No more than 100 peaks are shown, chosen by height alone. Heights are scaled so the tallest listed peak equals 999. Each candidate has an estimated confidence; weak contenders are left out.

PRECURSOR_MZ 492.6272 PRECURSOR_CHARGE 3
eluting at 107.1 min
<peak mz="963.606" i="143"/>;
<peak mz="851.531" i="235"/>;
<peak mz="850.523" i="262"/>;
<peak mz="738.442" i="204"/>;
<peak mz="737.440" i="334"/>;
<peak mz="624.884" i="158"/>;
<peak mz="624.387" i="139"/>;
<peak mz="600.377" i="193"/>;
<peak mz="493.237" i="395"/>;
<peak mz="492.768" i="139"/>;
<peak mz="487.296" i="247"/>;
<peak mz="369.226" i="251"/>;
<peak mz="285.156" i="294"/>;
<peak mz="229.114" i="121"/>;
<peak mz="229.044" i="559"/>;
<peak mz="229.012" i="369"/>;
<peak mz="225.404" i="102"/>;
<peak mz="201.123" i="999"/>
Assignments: a2 at 201.123, b2 at 229.114, int(LGN) at 285.156, y6^2 at 369.226, y4 at 487.296, y5 at 600.377, y11^2 at 624.387, y11^2+i at 624.884, y6 at 737.440, y6+i at 738.442, y7 at 850.523, y7+i at 851.531, y8 at 963.606
Rank 1: DLGNLIIHILQAR - secure
Mods: none
Elemental formula: C66H114N20O18
Error: -1.5 ppm
Cleavages seen: 6 of 12
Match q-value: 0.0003
Protein's organism: Homo sapiens
Termini: one end was not made by the enzyme

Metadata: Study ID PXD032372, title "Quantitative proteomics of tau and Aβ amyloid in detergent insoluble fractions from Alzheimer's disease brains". Sample origin: Homo sapiens. Sample details: material: frontal cortex; clinical group: Alzheimer's disease. Protease used: trypsin. The instrument in this experiment was Orbitrap Eclipse; ions were fragmented by HCD.